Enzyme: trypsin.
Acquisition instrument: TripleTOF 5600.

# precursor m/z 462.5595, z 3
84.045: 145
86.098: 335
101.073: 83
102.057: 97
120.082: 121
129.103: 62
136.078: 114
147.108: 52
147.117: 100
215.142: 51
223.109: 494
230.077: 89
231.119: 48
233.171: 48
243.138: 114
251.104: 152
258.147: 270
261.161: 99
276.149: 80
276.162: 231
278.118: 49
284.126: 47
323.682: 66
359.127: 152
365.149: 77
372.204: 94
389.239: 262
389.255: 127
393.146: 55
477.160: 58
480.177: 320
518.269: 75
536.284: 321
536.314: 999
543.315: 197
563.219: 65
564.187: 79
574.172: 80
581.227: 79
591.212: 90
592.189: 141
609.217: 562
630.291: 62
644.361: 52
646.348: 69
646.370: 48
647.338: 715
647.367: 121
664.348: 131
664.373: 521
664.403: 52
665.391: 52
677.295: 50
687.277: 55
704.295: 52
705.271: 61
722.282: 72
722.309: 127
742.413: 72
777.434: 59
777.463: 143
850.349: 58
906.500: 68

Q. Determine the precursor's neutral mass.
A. 1384.657 Da, where the mass equals 3 times (m/z − 1.00728).

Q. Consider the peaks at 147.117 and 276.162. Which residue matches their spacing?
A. Delta = 129.045; match: glutamate (E) (residue mass 129.043).

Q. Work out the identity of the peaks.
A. 84.045 (immonium E-H2O), 86.098 (immonium L/I), 101.073 (immonium Q), 102.057 (immonium E), 120.082 (immonium F), 129.103 (y1-H2O+), 136.078 (immonium Y), 147.117 (y1+), 215.142 (int(EL-CO)), 223.109 (a2+), 230.077 (int(ND)), 243.138 (int(EL)), 251.104 (b2+), 258.147 (y2-H2O+), 261.161 (int(FL)), 276.162 (y2+), 278.118 (int(YN)), 323.682 (y5-H2O++), 365.149 (b3+), 389.239 (y3+), 393.146 (int(YND)), 480.177 (b4+), 518.269 (int(ELQF)), 536.314 (y4+), 581.227 (a5+), 591.212 (b5-H2O+), 592.189 (b5-NH3+), 609.217 (b5+), 646.370 (y5-H2O+), 647.338 (y5-NH3+), 664.373 (y5+), 704.295 (b6-H2O+), 705.271 (b6-NH3+), 722.309 (b6+), 777.463 (y6+), 906.500 (y7+)

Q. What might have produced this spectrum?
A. SYNDELQFLEK - almost certain